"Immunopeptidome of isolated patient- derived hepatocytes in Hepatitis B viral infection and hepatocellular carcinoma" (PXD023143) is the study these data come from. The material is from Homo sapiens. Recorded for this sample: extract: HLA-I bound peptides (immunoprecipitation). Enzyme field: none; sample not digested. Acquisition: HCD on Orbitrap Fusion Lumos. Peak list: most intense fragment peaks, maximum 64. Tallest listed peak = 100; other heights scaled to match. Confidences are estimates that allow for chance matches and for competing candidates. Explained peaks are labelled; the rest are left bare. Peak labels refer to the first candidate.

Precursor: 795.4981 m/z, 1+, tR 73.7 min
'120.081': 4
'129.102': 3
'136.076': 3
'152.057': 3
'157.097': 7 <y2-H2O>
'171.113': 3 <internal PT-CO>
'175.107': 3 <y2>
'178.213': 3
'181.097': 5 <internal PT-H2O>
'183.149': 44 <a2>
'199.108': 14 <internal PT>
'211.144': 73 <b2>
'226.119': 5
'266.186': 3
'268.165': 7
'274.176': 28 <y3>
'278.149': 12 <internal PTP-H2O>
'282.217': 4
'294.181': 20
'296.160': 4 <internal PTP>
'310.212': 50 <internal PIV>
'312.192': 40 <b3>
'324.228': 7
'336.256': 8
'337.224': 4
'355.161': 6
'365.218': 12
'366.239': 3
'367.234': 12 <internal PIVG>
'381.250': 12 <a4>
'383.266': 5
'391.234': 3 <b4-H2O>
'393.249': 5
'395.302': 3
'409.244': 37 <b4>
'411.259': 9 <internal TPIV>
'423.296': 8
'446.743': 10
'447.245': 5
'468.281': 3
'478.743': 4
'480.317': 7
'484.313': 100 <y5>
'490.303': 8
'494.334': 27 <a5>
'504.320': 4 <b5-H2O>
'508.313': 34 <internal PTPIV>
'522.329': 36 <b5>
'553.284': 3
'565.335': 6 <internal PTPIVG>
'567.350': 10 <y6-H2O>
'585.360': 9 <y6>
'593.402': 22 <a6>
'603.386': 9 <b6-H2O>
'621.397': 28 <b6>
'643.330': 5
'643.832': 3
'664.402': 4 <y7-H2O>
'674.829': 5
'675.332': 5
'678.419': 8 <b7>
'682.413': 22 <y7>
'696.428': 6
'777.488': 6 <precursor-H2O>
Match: IPTPIVGV
Probability correct: 99%
Molecular formula: C38H66N8O10; Error: +0.8 ppm; Intensity explained: 79%; Bonds covered: 7 of 7; Protein: Poly(A) polymerase alpha (PAPOLA, P51003); Organism: Homo sapiens; Residues whose order the peaks leave open: none